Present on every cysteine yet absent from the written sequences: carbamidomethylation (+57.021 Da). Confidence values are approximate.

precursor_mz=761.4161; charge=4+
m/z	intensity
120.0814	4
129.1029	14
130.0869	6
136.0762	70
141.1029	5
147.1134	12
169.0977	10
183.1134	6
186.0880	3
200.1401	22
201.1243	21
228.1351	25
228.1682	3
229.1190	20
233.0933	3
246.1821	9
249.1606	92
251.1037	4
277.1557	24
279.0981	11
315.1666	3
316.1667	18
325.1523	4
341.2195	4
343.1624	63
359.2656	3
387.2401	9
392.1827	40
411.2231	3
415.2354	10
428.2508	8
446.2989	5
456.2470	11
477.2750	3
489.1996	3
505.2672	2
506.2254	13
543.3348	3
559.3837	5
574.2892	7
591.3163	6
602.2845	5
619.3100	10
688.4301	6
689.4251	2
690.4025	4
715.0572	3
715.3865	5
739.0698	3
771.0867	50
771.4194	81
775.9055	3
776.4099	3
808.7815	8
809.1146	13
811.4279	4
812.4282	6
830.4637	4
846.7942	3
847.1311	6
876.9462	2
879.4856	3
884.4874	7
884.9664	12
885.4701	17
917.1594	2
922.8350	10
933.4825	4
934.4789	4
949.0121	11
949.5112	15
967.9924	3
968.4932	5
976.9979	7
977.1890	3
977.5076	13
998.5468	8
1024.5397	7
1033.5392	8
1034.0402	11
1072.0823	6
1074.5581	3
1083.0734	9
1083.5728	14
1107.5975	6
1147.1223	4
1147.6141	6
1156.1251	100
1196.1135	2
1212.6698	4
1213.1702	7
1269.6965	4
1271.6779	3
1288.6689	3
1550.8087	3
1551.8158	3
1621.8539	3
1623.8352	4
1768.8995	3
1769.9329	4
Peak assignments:
immonium F 120.0814
y(1)-H2O 129.1029
y(1)-NH3 130.0869
immonium Y 136.0762
int. PA-CO 141.1029
y(1) 147.1134
int. PA 169.0977
int. LS-H2O 183.1134
int. LN-CO 200.1401
int. LS 201.1243
int. LN 228.1351
int. DL 229.1190
y(2) 246.1821
a(2) 249.1606
int. YD-CO 251.1037
b(2) 277.1557
int. YD 279.0981
int. PAF 316.1667
int. LNI 341.2195
int. DLN 343.1624
y(3) 359.2656
b(3) 392.1827
int. PAFV 415.2354
y(4) 446.2989
int. DLNI 456.2470
a(4) 477.2750
b(4) 505.2672
int. YDLN 506.2254
int. PAFVK 543.3348
y(5) 559.3837
a(5) 591.3163
b(5)-NH3 602.2845
b(5) 619.3100
y(6) 688.4301
int. PAFVKF 690.4025
y(18)+++ 715.0572
y(18)+++ 13C 715.3865
y(20)+++ 771.0867
y(20)+++ 13C 771.4194
y(13)++ 775.9055
y(13)++ 13C 776.4099
y(21)+++ 808.7815
y(21)+++ 13C 809.1146
y(14)++ 811.4279
b(7)-NH3 812.4282
y(22)+++ 846.7942
y(22)+++ 13C 847.1311
y(23)+++ 884.4874
y(15)++ 884.9664
y(15)++ 13C 885.4701
y(24)+++ 922.8350
y(16)++ 949.0121
y(16)++ 13C 949.5112
y(25)+++ 977.1890
y(17)++ 998.5468
y(18)++ 1072.0823
y(19)++ 1107.5975
y(20)-H2O++ 1147.1223
y(20)-NH3++ 1147.6141
y(20)++ 1156.1251
y(21)++ 1212.6698
y(21)++ 13C 1213.1702
y(22)++ 1269.6965
y(11) 1288.6689
y(13) 1550.8087
y(13) 13C 1551.8158
y(14) 1621.8539
y(15) 1768.8995
Match: IYDLNIPAFVKFAYVAEREDELSLVK [99%]
Mods: none
Formula: C143H220N32O41
Monoisotopic mass: 3041.6114 Da
Protein's organism: Homo sapiens
Neutral mass: 3041.635 Da
Order taken from the database: Y14-V15, A16-D20

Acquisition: Sample organism: Homo sapiens. Proteins were proteolysed with trypsin. The method of fragmentation was HCD.